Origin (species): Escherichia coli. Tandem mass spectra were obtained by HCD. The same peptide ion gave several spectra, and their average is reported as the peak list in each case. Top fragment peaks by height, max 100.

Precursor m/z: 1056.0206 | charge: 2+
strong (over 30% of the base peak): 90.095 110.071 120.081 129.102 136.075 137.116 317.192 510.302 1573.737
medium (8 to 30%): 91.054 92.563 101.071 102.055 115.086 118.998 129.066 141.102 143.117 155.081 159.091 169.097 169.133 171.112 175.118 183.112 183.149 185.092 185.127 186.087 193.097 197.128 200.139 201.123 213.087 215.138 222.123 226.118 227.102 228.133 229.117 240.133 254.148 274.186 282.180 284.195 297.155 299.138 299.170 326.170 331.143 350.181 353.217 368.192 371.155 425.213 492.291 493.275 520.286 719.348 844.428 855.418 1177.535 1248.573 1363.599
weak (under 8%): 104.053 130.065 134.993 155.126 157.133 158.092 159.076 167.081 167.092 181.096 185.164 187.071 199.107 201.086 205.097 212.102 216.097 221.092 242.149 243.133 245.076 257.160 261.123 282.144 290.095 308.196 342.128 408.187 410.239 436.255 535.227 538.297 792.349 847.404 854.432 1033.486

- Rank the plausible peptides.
  Q(-17.03)KQGIPLDAGSWQAICDAAR [99%]

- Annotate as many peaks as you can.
  101.071 -> imm. Q; 158.092 -> y1-NH3; 159.091 -> imm. W; 175.118 -> y1; 216.097 -> int AGS; 222.123 -> b2-H2O; 240.133 -> b2; 299.170 -> int QGI; 317.192 -> y3; 326.170 -> int PLD; 331.143 -> int GSW; 350.181 -> b3-H2O; 368.192 -> b3; 408.187 -> b4-NH3; 425.213 -> b4; 510.302 -> a5; 520.286 -> b5-H2O; 535.227 -> y5; 538.297 -> b5; 719.348 -> y7; 847.404 -> y8; 1033.486 -> y9; 1177.535 -> y11; 1248.573 -> y12; 1363.599 -> y13; 1573.737 -> y15

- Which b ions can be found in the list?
  b2, b3, b4 and b5.